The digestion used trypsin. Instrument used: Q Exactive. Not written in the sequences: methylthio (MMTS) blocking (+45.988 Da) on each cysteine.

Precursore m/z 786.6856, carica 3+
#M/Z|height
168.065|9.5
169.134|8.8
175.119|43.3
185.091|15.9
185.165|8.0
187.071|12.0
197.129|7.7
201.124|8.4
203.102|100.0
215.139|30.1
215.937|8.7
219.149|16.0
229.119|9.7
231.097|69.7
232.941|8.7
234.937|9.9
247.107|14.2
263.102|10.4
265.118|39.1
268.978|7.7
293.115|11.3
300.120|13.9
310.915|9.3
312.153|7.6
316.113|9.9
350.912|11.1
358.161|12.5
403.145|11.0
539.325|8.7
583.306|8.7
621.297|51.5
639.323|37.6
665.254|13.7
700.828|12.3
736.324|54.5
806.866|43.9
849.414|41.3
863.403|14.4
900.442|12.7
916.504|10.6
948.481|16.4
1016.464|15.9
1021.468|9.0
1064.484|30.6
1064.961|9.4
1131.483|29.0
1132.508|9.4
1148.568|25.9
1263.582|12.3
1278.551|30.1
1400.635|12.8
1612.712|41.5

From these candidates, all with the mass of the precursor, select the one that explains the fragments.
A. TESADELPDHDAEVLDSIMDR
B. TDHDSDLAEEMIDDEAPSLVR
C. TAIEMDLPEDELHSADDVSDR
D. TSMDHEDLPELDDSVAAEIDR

Selected: A, TESADELPDHDAEVLDSIMDR.

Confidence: very strong, 99%
Peaks accounted for: 175.119 y1; 187.071 int(AD); 201.124 int(SI); 203.102 a2; 229.119 int(EV); 231.097 b2; 300.120 b3-H2O; 316.113 int(ADE); 358.161 int(DEL); 403.145 int(ESAD); 621.297 y5; 665.254 int(PDHDAE); 700.828 y12²⁺; 736.324 y6; 806.866 y14²⁺; 849.414 y7; 863.403 y15²⁺; 948.481 y8; 1064.484 y19²⁺; 1148.568 y10; 1263.582 y11; 1400.635 y12; 1612.712 y14